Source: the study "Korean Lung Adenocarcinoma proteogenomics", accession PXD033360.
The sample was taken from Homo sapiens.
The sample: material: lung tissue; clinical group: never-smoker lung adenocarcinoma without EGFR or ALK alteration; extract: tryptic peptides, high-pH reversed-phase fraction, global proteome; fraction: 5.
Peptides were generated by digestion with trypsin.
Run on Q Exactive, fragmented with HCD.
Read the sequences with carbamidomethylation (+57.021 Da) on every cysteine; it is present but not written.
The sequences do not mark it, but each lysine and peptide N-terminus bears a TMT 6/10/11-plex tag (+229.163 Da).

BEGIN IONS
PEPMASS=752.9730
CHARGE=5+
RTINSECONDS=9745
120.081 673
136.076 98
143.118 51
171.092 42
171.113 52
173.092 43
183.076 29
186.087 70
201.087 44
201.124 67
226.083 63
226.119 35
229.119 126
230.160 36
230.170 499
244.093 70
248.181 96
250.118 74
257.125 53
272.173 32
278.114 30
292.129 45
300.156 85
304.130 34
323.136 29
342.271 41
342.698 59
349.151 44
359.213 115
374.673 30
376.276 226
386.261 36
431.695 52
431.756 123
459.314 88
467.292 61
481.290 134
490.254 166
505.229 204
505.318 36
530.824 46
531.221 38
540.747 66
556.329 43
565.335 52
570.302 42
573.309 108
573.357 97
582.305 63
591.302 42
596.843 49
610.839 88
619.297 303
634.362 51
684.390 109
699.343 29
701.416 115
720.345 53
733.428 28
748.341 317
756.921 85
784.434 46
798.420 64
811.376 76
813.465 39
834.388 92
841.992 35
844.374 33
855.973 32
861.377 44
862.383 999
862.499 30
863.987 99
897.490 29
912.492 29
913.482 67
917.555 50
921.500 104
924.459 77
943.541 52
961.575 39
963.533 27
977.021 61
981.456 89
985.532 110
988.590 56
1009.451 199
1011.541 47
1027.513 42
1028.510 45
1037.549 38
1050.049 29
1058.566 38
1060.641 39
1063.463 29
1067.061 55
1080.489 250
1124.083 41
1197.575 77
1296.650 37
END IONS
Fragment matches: 120.08 (immonium F) | 136.08 (immonium Y) | 230.17 (intact tag) | 257.13 (int AAN) | 300.16 (int AVE) | 349.15 (int ANY) | 359.21 (b(1)) | 376.28 (y(1)) | 459.31 (y(2)-CH4SO) | 490.25 (b(2)) | 573.36 (y(3)-CH4SO) | 591.30 (a(3)) | 619.30 (b(3)) | 701.42 (y(4)-CH4SO) | 720.35 (a(4)) | 748.34 (b(4)) | 834.39 (a(5)) | 844.37 (b(5)-H2O) | 862.38 (b(5)) | 943.54 (y(6)-CH4SO) | 981.46 (a(6)) | 1009.45 (b(6)) | 1058.57 (y(7)-CH4SO) | 1063.46 (b(7)-NH3) | 1080.49 (b(7))
Possible sequences:
- EMEENFAVEAANYQDTIGRLQDEIQNM(+15.99)K (prob. 90%)
Mods: oxidation on M27 | Molecular formula: C154[13C]8H256N40[15N]2O56S2 | Precursor error: +4.3 ppm | Stretches of unproven order: V8-M27